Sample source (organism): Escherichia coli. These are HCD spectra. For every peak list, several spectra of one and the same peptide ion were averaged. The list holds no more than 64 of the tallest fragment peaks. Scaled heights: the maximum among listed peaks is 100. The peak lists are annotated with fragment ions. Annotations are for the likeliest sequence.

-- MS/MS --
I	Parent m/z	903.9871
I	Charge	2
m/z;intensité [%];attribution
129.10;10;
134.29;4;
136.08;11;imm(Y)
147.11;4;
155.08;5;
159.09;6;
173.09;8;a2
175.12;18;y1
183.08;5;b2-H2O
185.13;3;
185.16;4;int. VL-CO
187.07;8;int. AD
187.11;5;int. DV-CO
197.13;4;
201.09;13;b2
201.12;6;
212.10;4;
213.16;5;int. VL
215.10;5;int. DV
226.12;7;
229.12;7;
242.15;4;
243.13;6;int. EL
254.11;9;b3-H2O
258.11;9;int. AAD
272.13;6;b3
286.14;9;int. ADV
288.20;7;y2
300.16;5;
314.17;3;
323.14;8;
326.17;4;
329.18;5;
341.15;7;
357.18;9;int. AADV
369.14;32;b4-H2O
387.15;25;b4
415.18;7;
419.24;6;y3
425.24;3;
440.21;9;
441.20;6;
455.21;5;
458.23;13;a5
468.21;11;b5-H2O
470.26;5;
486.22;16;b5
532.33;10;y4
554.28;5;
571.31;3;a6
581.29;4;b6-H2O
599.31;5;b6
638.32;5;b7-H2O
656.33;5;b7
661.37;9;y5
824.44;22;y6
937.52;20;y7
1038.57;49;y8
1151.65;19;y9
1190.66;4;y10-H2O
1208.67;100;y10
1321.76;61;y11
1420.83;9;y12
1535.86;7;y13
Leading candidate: EAADVLGLTLYELMLR - confident
Modifications: none
Molecular formula: C81H135N19O25S
Calculated mass: 1805.9597 Da
Intensity explained: 80%
Backbone bonds with an ion: 14 of 15
Protein: Bifunctional NAD(P)H-hydrate repair enzyme Nnr (nnr, P31806)
Taxon: Escherichia coli